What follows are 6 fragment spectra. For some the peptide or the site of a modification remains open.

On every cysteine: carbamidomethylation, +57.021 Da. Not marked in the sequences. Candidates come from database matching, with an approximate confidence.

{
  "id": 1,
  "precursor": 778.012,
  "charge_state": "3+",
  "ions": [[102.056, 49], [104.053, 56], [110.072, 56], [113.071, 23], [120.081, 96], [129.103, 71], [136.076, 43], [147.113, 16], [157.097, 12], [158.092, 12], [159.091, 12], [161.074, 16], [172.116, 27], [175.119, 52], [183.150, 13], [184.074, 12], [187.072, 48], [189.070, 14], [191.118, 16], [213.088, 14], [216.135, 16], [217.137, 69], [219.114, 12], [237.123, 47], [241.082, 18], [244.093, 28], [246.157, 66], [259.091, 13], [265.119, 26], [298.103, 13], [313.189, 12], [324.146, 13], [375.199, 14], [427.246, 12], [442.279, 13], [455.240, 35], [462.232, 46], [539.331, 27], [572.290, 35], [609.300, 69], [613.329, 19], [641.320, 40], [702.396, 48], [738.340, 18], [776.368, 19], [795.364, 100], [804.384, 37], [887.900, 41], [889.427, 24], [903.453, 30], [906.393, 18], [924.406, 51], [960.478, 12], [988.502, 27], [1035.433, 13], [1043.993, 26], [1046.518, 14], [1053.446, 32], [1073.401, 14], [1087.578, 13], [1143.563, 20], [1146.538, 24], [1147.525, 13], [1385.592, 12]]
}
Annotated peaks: no ion series assigned
Interpretation: no confident match

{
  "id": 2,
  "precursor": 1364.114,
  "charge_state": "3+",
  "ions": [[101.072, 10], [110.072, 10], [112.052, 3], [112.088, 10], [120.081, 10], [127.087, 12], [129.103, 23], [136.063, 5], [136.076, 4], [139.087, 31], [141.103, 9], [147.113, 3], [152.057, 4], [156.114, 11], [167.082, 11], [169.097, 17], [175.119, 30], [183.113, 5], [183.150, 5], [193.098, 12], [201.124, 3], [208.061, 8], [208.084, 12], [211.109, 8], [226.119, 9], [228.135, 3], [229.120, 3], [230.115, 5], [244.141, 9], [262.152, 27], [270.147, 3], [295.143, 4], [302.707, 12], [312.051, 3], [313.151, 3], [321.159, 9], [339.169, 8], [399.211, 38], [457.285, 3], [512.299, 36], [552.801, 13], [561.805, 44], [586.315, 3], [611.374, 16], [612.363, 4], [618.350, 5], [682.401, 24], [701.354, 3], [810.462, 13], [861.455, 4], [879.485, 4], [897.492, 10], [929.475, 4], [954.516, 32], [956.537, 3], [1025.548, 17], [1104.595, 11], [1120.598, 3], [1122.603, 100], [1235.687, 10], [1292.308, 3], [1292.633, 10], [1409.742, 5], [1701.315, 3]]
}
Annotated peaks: no ion series assigned
Interpretation: no confident match

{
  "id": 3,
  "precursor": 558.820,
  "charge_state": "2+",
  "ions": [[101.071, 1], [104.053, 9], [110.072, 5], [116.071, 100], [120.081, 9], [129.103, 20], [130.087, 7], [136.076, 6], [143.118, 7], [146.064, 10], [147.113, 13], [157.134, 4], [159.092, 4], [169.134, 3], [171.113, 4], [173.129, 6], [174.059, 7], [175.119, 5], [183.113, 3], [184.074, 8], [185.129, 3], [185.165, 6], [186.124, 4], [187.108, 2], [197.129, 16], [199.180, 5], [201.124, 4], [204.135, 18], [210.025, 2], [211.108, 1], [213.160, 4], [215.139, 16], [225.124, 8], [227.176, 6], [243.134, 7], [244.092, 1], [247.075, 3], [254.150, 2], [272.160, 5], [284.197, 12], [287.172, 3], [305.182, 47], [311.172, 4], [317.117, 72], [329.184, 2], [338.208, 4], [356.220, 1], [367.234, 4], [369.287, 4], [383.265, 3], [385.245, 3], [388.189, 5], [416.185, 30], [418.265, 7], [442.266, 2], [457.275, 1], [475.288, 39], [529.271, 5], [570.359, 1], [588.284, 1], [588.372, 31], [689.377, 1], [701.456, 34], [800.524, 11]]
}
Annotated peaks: y1 at 147.113, y2 at 204.135, b2 at 215.139, b3 at 272.160, b4 at 385.245, y1-H2O at 129.103, y1-NH3 at 130.087, y2-H2O at 186.124, y2-NH3 at 187.108, b2-H2O at 197.129, b3-H2O at 254.150, b4-H2O at 367.234, Imm-M at 104.053
Interpretation: TLGILGMGGIGK - tentative, 60%

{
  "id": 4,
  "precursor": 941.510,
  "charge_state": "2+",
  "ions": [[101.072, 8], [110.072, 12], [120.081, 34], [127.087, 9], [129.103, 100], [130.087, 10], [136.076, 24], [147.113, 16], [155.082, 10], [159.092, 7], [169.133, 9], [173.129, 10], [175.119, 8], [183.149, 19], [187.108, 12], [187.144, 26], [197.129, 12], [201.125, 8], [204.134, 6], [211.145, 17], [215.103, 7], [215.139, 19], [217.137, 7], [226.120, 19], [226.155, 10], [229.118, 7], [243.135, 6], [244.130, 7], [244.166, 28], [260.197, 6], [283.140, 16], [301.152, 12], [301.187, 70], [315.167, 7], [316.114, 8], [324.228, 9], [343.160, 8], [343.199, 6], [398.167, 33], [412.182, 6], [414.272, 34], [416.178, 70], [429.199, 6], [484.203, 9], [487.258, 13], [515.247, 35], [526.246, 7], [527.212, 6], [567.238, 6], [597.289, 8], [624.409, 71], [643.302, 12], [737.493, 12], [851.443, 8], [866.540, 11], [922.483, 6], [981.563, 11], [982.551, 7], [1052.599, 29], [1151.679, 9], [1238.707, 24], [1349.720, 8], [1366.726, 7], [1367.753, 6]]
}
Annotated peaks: no ion series assigned
Interpretation: none found

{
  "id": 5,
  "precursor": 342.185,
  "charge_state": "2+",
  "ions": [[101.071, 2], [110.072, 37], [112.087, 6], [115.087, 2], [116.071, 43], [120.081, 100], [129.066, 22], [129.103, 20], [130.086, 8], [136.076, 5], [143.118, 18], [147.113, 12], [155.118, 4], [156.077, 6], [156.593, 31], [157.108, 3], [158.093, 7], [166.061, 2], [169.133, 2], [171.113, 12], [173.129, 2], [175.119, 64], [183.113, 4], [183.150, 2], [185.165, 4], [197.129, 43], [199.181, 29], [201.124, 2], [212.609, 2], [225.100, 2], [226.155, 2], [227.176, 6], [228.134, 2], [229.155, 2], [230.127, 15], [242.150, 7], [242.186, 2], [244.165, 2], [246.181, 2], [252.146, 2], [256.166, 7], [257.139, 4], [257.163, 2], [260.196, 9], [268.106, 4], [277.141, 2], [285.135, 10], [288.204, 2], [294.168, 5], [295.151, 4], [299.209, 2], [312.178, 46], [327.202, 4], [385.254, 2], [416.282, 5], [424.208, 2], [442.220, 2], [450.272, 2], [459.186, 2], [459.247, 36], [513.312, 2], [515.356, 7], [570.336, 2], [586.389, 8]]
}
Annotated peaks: no ion series assigned
Interpretation: none found

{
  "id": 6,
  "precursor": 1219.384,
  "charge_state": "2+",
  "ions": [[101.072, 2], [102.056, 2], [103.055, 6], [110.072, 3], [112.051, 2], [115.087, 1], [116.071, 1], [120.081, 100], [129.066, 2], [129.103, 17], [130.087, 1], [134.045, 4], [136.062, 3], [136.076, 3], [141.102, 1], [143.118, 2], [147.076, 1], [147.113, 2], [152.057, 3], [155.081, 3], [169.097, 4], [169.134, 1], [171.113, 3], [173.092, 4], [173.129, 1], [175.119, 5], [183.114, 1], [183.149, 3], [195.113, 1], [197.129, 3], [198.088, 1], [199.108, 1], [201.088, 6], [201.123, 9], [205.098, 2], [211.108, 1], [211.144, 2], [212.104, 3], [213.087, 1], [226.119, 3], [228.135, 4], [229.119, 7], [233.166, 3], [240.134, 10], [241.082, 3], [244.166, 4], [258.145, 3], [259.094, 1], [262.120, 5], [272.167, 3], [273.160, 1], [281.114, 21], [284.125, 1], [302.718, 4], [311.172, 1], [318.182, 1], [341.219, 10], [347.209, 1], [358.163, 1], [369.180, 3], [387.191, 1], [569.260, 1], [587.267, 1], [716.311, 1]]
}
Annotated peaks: no ion series assigned
Interpretation: no confident match

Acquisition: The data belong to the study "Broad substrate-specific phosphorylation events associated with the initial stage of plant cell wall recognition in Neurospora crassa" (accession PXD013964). This one is from Neurospora crassa. Peptides were produced with trypsin as the protease. MS instrument: Q Exactive.